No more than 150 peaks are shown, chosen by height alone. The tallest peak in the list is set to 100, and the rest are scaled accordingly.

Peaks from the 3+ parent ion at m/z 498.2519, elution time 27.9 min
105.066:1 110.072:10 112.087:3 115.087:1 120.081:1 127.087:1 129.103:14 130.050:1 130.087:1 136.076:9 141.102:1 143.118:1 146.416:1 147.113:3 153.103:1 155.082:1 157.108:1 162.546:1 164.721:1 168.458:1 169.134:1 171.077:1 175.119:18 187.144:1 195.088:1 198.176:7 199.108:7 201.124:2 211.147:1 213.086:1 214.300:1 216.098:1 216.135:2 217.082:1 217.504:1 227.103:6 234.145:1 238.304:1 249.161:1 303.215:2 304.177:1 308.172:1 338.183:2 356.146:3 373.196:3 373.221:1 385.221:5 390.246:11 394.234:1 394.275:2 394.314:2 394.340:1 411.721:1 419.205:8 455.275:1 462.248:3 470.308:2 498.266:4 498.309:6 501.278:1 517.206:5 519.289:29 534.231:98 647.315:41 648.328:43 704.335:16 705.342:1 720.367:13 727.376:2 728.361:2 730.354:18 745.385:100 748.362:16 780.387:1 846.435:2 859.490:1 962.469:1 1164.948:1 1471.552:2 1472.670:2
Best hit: RFDDLTPEESKR
Estimated probability: 99%
Modifications: none
Precursor mass error: +1.4 ppm
Intensity explained: 79%
Cleavages seen: 10 of 11
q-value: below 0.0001
Protein: Reticulocalbin-3 (G4V611)
Species: Schistosoma mansoni
Residues whose order the peaks leave open: R1-F2
Ions assigned: [(112.087, "Imm-R-17"), (120.081, "Imm-F"), (157.108, "y1-18"), (175.119, "y1"), (199.108, "internal TP"), (216.135, "internal SK"), (217.082, "internal ES"), (227.103, "internal PE"), (303.215, "y2"), (304.177, "b2"), (356.146, "internal PEE"), (373.196, "y6^2+"), (373.221, "y3-17"), (390.246, "y3"), (419.205, "b3"), (501.278, "y4-18"), (517.206, "b4-17"), (519.289, "y4"), (534.231, "b4"), (647.315, "b5"), (648.328, "y5"), (720.367, "a6"), (727.376, "y6-18"), (728.361, "y6-17"), (730.354, "b6-18"), (745.385, "y6"), (748.362, "b6"), (846.435, "y7")]

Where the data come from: The specimen is from Schistosoma mansoni. Sample conditions: material: esophageal fragment; time: adult, 45 days after mouse infection. Enzyme used for proteolysis: trypsin.